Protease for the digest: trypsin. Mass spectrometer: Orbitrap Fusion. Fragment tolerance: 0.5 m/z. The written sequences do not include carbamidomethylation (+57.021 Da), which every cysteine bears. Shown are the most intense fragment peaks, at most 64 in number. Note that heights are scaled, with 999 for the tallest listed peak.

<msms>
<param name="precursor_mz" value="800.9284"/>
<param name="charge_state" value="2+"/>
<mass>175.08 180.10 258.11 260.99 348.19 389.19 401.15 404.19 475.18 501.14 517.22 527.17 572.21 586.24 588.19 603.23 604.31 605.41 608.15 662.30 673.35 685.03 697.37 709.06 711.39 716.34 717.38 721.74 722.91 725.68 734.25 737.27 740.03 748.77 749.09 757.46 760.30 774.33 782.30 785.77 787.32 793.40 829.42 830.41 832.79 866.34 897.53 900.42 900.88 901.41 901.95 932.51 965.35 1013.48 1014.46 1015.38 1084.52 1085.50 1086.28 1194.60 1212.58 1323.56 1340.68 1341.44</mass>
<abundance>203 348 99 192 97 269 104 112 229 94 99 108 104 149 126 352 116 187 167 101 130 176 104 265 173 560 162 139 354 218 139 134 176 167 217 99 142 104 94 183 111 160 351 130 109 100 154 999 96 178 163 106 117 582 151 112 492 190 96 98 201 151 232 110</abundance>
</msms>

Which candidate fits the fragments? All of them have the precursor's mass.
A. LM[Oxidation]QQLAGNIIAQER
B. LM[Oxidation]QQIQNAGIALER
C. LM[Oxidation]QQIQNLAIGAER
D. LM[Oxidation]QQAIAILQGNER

(D)

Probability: 0.99
Ion assignments: y1 (175.08), b2 (260.99), b3 (389.19), y3-NH3 (401.15), y4 (475.18), b4 (517.22), y5-NH3 (586.24), b5 (588.19), y5 (603.23), y5 M+1 (604.31), a6 (673.35), y6 (716.34), y6 M+1 (717.38), y7 (829.42), y7 M+1 (830.41), y8 (900.42), y9 (1013.48), y9 M+1 (1014.46), y10 (1084.52), y10 M+1 (1085.50), y11-H2O (1194.60), y11 (1212.58), y12 (1340.68)